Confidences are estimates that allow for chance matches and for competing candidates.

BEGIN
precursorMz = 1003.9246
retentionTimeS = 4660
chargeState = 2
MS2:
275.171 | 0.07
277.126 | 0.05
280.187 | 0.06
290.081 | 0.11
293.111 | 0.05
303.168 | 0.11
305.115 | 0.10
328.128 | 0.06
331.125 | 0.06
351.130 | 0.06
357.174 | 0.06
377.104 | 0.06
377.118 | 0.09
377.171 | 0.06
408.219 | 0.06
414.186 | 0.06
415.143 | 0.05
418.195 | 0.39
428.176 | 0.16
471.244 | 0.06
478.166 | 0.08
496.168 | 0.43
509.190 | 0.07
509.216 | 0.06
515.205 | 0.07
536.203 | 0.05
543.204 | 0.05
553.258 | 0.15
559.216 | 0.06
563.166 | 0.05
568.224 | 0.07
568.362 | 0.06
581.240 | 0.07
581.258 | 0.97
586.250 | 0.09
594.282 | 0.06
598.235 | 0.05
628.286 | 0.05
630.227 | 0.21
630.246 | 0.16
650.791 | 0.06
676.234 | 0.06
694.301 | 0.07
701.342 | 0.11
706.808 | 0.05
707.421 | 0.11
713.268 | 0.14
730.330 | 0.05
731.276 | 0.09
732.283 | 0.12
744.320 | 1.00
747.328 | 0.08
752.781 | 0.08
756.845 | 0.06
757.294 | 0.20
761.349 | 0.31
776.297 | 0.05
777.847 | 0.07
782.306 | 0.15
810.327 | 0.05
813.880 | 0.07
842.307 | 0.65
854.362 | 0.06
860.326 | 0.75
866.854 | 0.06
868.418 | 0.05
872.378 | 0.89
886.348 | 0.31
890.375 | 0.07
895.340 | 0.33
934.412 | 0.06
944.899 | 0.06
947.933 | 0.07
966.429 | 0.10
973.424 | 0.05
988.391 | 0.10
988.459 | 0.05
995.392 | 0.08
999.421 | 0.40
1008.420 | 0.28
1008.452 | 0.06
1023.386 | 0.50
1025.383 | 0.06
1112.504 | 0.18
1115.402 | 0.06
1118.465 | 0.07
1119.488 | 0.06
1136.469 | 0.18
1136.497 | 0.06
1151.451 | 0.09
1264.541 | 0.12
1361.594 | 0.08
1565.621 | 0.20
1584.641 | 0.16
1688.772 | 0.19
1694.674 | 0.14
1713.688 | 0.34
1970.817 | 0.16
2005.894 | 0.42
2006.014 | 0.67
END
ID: C[+57.0215]ASYQFEILNEGVC[+57.0215]EST [strong]
Modifications: carbamidomethylation on C1 and carbamidomethylation on C14; Formula: C84H127N21O32S2; Monoisotopic mass: 2005.8397 Da; Error: -2.5 ppm; Intensity explained: 14%; Bonds covered: 5 of 16; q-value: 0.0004; Residues whose order the peaks leave open: C1-F6, N10-V13, C14-T17
Peaks accounted for: 478.166 is y4-H2O, 496.168 is y4, 757.294 is b6, 886.348 is b7, 895.340 is y8, 999.421 is b8, 1008.420 is y9, 1112.504 is b9

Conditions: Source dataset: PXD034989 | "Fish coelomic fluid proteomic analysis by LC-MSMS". The sample was digested using trypsin. Mass spectrometer: timsTOF Pro.